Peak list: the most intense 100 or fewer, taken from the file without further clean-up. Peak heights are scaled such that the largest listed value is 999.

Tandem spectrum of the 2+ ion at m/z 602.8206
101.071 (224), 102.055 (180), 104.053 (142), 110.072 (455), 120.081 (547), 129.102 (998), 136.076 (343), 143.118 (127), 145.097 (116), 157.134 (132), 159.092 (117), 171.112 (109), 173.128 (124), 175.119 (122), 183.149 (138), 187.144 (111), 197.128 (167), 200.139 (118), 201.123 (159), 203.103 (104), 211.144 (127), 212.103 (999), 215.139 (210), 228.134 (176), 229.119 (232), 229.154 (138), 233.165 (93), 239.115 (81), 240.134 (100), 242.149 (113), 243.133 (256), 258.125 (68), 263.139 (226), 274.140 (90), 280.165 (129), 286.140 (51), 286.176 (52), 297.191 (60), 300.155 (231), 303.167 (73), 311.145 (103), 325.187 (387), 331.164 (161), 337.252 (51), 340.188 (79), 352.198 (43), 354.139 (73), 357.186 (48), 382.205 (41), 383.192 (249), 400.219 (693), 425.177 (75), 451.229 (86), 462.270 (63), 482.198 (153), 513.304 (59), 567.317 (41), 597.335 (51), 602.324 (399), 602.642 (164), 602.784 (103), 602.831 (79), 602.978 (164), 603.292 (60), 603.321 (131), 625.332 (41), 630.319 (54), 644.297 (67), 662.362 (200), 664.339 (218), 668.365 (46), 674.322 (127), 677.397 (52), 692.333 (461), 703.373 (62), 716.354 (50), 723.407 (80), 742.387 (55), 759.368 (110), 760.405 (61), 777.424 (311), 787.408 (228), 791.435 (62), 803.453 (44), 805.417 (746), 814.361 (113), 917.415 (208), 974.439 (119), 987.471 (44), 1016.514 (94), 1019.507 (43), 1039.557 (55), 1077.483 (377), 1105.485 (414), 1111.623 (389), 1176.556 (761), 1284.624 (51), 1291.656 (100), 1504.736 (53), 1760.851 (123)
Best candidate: HTDAGPIIPNLG (high, 99%)
Modifications: none
Monoisotopic mass: 1203.6248 Da
Precursor error: +1.5 ppm
Share of listed intensity explained: 27%
Bonds covered: 8 of 11
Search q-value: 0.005
Species: Mus musculus
Order not shown by the fragments: H1-T2, P6-I7, L11-G12
Assigned peaks:
y3	303.17
y4	400.22
y5	513.30
b2	239.12
b3	354.14
b4	425.18
b5	482.20
b7	692.33
b8	805.42
b10	1016.51
y2-H2O	171.11
y3-NH3	286.14
y4-H2O	382.21
y4-NH3	383.19
b7-H2O	674.32
b8-H2O	787.41
a7	664.34
a8	777.42
int(IPN)	325.19
imm(H)	110.07

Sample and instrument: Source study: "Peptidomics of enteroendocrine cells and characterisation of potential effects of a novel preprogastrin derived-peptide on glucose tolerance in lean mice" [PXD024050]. The sample was sourced from Mus musculus. Undigested sample; no protease applied. Instrument of acquisition: Q Exactive.